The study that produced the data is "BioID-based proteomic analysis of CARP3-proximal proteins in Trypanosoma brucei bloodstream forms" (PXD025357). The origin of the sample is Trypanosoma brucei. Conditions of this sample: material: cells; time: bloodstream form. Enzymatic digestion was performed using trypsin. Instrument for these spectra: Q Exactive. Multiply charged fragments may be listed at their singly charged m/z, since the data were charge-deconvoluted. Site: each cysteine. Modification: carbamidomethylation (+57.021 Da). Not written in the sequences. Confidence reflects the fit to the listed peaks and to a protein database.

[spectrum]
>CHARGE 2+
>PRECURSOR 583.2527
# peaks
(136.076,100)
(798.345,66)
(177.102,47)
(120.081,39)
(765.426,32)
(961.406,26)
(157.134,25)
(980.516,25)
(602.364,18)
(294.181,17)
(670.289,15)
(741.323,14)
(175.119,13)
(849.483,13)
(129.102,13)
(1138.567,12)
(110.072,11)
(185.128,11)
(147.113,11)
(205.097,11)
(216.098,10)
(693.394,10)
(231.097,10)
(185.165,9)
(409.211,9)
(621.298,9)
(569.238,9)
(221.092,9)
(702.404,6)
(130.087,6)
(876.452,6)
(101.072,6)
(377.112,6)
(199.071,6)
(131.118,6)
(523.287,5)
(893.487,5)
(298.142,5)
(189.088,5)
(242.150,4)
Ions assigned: 147.113 -> y1+; 294.181 -> y2+; 409.211 -> y3+; 569.238 -> y4+; 670.289 -> y5+; 741.323 -> y6+; 798.345 -> y7+; 961.406 -> y8+; 205.097 -> b2+; 129.102 -> y1-H2O+; 130.087 -> y1-NH3+; 177.102 -> a2+; 221.092 -> int. YG; 377.112 -> int. TCD; 120.081 -> imm F; 136.076 -> imm Y
Candidates, best first:
- GFYGATCDFK (confidence 0.99)
Theoretical neutral mass: 1164.4910 Da; Precursor error: -0.1 ppm; Intensity explained: 60%; Cleavages seen: 8 of 9; Protein: Fatty acid elongase 1 (ELO1, Q57UP8); Position in protein: 109-118; Taxon: Trypanosoma brucei; Residues whose order the peaks leave open: G1-F2